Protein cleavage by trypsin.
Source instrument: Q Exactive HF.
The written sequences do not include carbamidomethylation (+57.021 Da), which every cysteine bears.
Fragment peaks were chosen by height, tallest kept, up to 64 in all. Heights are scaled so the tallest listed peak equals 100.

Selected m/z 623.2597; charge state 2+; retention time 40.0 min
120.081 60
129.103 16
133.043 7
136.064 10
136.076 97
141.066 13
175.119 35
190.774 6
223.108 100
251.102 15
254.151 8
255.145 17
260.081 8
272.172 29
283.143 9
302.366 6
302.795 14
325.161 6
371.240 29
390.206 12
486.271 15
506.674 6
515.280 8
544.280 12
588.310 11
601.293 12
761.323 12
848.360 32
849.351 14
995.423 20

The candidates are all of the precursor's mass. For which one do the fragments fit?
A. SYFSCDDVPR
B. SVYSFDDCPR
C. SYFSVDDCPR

Choose A, SYFSCDDVPR. Matching the b and y ions to the spectrum gives 9 for A, 2 for B and 6 for C.

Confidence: 90%
Peaks accounted for:
120.081	immonium F
133.043	immonium C(cam)
136.076	immonium Y
175.119	y1
223.108	a2
251.102	b2
255.145	y2-NH3
272.172	y2
371.240	y3
486.271	y4
601.293	y5
761.323	y6
848.360	y7
995.423	y8